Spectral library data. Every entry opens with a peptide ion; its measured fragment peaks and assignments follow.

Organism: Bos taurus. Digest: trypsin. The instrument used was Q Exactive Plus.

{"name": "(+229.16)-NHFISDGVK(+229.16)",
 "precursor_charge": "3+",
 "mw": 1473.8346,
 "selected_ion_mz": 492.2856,
 "mass": [103.0542, 110.0714, 116.0166, 120.0808, 133.0430, 136.0754, 162.0216, 173.1494, 175.1183, 176.1595, 179.0480, 188.1592, 227.1418, 229.1657, 230.1697, 231.0974, 233.1636, 239.1134, 241.1390, 248.1807, 280.0949, 287.1912, 300.6758, 306.6683, 314.6732, 320.6656, 330.2341, 344.2124, 348.1866, 362.1839, 371.1872, 376.2748, 402.2176, 412.7081, 413.2095, 426.7065, 453.2766, 459.2360, 473.2524, 475.3446, 481.2712, 485.2517, 489.3607, 490.2838, 503.2652, 517.3168, 532.3651, 542.2786, 582.3555, 586.3387, 600.3459, 602.4437, 604.3516, 605.2781, 628.3384, 633.2841, 647.3907, 731.4839, 734.4238, 752.3561, 780.3531, 825.4658, 826.4678, 828.4718],
 "intensity": [0.033, 0.846, 0.057, 1.000, 0.071, 0.040, 0.047, 0.031, 0.049, 0.029, 0.155, 0.048, 0.128, 0.037, 0.666, 0.047, 0.029, 0.049, 0.121, 0.071, 0.046, 0.035, 0.053, 0.100, 0.081, 0.092, 0.034, 0.214, 0.041, 0.084, 0.052, 0.465, 0.246, 0.044, 0.047, 0.036, 0.141, 0.034, 0.083, 0.030, 0.469, 0.038, 0.163, 0.033, 0.194, 0.043, 0.155, 0.033, 0.066, 0.051, 0.034, 0.075, 0.089, 0.034, 0.074, 0.109, 0.048, 0.031, 0.126, 0.044, 0.050, 0.043, 0.049, 0.041],
 "ann": ["", "imm H", "", "imm F", "", "", "", "", "", "", "", "", "", "", "intact tag", "", "", "", "b2++", "", "", "", "", "", "b3++", "", "", "b1+", "", "", "", "y1+", "", "", "", "", "a2+", "", "", "y2+", "b2+", "internal HFIS", "", "", "", "", "y3+", "", "", "", "a3+", "", "", "", "b3+", "", "y4+", "", "y5+", "", "", "", "", ""]}
Certainty: near certain, 99%

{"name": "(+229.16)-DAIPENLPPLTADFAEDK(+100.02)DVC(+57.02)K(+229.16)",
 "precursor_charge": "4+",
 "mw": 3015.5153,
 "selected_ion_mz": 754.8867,
 "mass": [102.0552, 110.0716, 120.0809, 133.0431, 136.0755, 159.0914, 183.1130, 183.1489, 184.0964, 187.1075, 195.1124, 199.1073, 211.1438, 227.1024, 230.1698, 247.1287, 248.1802, 268.6549, 288.1163, 308.1962, 312.1902, 341.1452, 344.1472, 345.1959, 376.2752, 388.2380, 391.2345, 407.1555, 409.2503, 416.2334, 456.7991, 459.1702, 473.3299, 480.2892, 491.7722, 498.2555, 501.3224, 528.3127, 529.3173, 536.3055, 595.3079, 632.3253, 635.3740, 714.3835, 731.3890, 742.3763, 750.4009, 765.3888, 813.4167, 841.4609, 860.4333, 869.4551, 928.8896, 942.4523, 954.5461, 973.5100, 978.5149, 982.5394, 1017.9959, 1057.4824, 1074.5098, 1093.5425, 1222.5878, 1400.6306],
 "intensity": [0.065, 0.083, 0.188, 0.054, 0.189, 0.222, 0.045, 0.102, 0.274, 0.039, 0.042, 0.065, 0.095, 0.133, 0.374, 0.064, 0.177, 0.037, 0.042, 0.110, 0.048, 0.282, 0.052, 0.099, 0.341, 0.069, 0.061, 0.056, 0.069, 0.376, 0.154, 0.044, 0.067, 0.040, 0.061, 0.046, 0.157, 0.057, 1.000, 0.628, 0.173, 0.041, 0.222, 0.036, 0.044, 0.054, 0.213, 0.044, 0.052, 0.065, 0.105, 0.522, 0.067, 0.062, 0.074, 0.042, 0.049, 0.268, 0.134, 0.081, 0.091, 0.041, 0.043, 0.050],
 "ann": ["imm E", "", "imm F", "imm C(cam)", "", "", "", "internal IP-CO", "", "", "internal PP", "internal PE-CO", "internal IP", "internal PE", "intact tag", "", "", "y2++", "internal TAD", "internal LPP", "internal PLT", "internal PEN", "internal DK(+100.02)", "b1+", "y1+", "a2+", "", "", "", "b2+", "", "internal DK(+100.02)D", "", "", "", "internal PLTAD", "a3+", "", "b3+", "y2+", "internal PPLTAD", "", "y3+", "", "", "", "y4+", "", "", "a6+", "", "b6+", "", "", "a7+", "", "y5+", "b7+", "y15++", "", "", "y6+", "y7+", ""]}
Certainty: very likely, 90%

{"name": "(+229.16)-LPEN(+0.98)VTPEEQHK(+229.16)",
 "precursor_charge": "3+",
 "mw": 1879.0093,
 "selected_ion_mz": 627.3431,
 "mass": [101.0714, 102.0552, 110.0715, 136.0757, 156.0768, 171.1128, 173.1498, 175.1185, 175.1559, 176.1591, 186.1528, 187.1075, 188.1596, 199.1075, 221.1031, 227.1021, 229.1672, 230.1698, 248.1806, 249.0973, 257.1706, 312.1939, 312.6868, 315.2587, 328.1492, 331.2190, 342.1278, 343.2537, 356.1454, 368.2017, 373.1709, 375.2730, 376.2753, 376.7156, 385.7220, 413.2020, 441.2409, 442.7518, 444.3031, 480.7594, 484.2000, 498.7690, 513.3341, 549.2901, 569.3494, 618.8708, 623.3813, 624.3687, 641.3912, 683.3867, 684.3760, 752.4235, 770.4337, 782.4594, 783.4467, 795.3708, 840.4754, 856.4926, 866.4814, 884.4917, 899.4742, 996.5280, 1097.5870, 1110.5865],
 "intensity": [0.046, 0.054, 0.347, 0.056, 0.034, 0.032, 0.047, 0.082, 0.040, 0.055, 0.030, 0.085, 0.052, 0.232, 0.032, 0.284, 0.045, 1.000, 0.089, 0.043, 0.197, 0.066, 0.134, 0.227, 0.047, 0.052, 0.074, 0.541, 0.108, 0.044, 0.039, 0.037, 0.621, 0.079, 0.030, 0.032, 0.031, 0.039, 0.035, 0.039, 0.046, 0.211, 0.444, 0.043, 0.189, 0.070, 0.035, 0.091, 0.088, 0.096, 0.573, 0.033, 0.091, 0.037, 0.219, 0.030, 0.040, 0.036, 0.040, 0.165, 0.049, 0.173, 0.074, 0.031],
 "ann": ["imm Q", "imm E", "imm H", "", "", "internal TP-CO", "", "", "", "", "", "", "", "internal TP", "", "internal PE", "", "intact tag", "", "", "y2++", "", "y3-NH3++", "a1+", "internal TPE", "", "internal PEN(+0.98)", "b1+", "internal PEE", "", "", "", "y1+", "y4-H2O++", "y4++", "internal N(+0.98)VTP", "y5-H2O++", "", "", "", "internal PEEQ", "y6++", "y2+", "y7++", "b3+", "", "y3-H2O+", "y3-NH3+", "y3+", "", "b4+", "y4-H2O+", "y4+", "", "b5+", "", "", "a6+", "b6-H2O+", "b6+", "y5+", "y6+", "y7+", "b8+"]}
Certainty: near certain, 99%